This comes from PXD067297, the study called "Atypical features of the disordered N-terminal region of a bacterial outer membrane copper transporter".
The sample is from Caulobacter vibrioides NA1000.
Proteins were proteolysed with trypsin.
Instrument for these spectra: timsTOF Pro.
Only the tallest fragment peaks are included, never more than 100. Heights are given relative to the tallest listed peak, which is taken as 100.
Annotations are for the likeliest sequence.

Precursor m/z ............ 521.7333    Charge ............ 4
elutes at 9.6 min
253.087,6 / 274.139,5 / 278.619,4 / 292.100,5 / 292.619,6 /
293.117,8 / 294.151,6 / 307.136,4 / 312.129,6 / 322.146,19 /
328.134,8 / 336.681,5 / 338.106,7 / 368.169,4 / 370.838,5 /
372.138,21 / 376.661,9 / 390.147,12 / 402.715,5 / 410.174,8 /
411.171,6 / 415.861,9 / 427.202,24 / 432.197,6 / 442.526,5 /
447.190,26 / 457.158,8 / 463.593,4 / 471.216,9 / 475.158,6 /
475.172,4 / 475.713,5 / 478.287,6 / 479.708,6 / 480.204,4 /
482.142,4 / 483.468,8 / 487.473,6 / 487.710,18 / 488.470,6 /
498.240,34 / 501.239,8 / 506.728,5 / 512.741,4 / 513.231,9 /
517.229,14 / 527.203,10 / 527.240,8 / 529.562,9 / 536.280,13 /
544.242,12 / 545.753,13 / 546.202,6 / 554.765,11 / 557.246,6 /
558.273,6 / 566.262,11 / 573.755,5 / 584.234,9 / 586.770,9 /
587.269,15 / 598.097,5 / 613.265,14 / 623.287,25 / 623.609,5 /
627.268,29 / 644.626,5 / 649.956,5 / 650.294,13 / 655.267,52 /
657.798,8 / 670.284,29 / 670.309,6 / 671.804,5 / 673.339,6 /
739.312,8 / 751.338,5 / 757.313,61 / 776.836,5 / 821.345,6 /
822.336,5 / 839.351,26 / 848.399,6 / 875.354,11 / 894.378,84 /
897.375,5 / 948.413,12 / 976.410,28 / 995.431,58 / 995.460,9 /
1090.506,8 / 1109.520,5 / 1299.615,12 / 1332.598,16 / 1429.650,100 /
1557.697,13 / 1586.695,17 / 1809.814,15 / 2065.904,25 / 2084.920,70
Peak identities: 292.619 [b5^2+] | 307.136 [y5^2+] | 328.134 [b6^2+] | 372.138 [b3-H2O] | 376.661 [b7^2+] | 390.147 [b3] | 410.174 [y3-NH3] | 411.171 [b8-H2O^2+] | 415.861 [y11^3+] | 427.202 [y3] | 479.708 [b9-H2O^2+] | 498.240 [y4] | 517.229 [parent-H2O^4+] | 527.203 [b4] | 529.562 [b15^3+] | 536.280 [internal PSHIT] | 545.753 [y10-H2O^2+] | 554.765 [y10^2+] | 584.234 [b5] | 586.770 [b11-H2O^2+] | 613.265 [y5] | 623.287 [y11^2+] | 627.268 [a6] | 655.267 [b6] | 657.798 [y12-H2O^2+] | 670.284 [y6] | 673.339 [internal PSHITH] | 739.312 [y7-H2O] | 757.313 [y7] | 821.345 [b8-H2O] | 839.351 [b8] | 894.378 [y8] | 948.413 [a9] | 976.410 [b9] | 995.431 [y9] | 1090.506 [y10-H2O] | 1332.598 [y12] | 1429.650 [y13] | 1557.697 [y15] | 1586.695 [b15] | 1809.814 [y17]
Sequences that fit: {"HHDHGAPSHITHSGDAHDR": "high"}
Calculated monoisotopic mass: 2082.9117 Da; Mass error: -3.6 ppm; Bond coverage: 15 of 18; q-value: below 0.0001; Protein's organism: Caulobacter vibrioides; Measured neutral mass: 2082.904 Da; Peptide ends: one end was not made by the enzyme; Order not fixed by the main ion series: H17-R19